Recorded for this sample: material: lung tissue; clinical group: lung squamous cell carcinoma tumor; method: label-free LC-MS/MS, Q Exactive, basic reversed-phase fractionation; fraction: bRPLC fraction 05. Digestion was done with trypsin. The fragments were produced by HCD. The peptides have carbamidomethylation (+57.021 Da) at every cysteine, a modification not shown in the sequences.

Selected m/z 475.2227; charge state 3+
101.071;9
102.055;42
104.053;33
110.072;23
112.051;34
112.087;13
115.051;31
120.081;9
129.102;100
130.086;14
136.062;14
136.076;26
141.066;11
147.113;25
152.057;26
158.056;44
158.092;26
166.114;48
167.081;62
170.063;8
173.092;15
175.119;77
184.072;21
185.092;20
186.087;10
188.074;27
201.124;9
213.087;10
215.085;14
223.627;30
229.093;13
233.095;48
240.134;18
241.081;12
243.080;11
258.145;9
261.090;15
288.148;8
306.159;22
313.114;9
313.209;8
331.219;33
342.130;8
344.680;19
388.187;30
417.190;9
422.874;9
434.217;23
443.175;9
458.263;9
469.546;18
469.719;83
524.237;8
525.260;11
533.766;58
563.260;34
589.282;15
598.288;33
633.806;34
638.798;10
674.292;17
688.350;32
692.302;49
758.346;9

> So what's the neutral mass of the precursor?
From (m/z − 1.00728) × 3 we get 1422.646 Da.

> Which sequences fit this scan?
  [Carbamyl]-NAEKYAEEDRR (99%)

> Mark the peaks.
- y(1), 175.119
- y(2), 331.219
- y(2)++, 166.114
- y(3)++, 223.627
- y(4)++, 288.148
- y(6)++, 388.187
- y(7)++, 469.719
- y(8)++, 533.766
- y(9)++, 598.288
- y(10)++, 633.806
- y(10)+++, 422.874
- b(1), 158.056
- b(2), 229.093
- y(1)-NH3, 158.092
- y(2)-H2O, 313.209
- y(6)-NH3, 758.346
- y(9)-H2O++, 589.282
- prec-NH3+++, 469.546
- immonium E, 102.055
- immonium R-NH3, 112.087
- immonium Y, 136.076